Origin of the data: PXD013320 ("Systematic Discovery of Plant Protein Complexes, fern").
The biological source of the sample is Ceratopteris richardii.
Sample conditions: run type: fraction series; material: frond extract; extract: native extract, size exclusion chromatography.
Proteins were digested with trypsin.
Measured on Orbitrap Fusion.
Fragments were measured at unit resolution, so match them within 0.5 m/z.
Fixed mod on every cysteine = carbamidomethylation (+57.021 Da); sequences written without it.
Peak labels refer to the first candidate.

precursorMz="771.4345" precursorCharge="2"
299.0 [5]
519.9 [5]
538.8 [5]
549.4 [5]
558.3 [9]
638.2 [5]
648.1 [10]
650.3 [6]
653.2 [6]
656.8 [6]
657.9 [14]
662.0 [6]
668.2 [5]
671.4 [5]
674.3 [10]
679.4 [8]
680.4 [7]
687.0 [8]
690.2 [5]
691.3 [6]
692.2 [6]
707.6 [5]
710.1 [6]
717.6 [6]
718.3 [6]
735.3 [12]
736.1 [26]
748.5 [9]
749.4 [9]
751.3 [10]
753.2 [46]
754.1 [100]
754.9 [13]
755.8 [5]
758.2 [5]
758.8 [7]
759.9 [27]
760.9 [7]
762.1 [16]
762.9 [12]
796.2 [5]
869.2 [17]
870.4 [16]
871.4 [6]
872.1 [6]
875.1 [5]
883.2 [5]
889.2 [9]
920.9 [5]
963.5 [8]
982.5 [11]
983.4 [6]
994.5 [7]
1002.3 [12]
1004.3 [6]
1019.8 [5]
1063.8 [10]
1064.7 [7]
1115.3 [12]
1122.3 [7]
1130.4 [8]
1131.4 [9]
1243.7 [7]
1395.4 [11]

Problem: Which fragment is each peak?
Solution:
299.0  b3
648.1  y6
653.2  b6
748.5  b7-H2O
758.2  y7-H2O
762.1  precursor-H2O^2+
889.2  y8
1002.3  y9
1122.3  b10
1130.4  y10
1243.7  y11
1395.4  b13

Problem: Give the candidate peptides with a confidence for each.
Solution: GLQLQLLQVESGEK (confidence 90%)

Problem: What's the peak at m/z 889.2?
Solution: At m/z 889.2: y8, corresponding to the last 8 residues (LQVESGEK), charge 1+.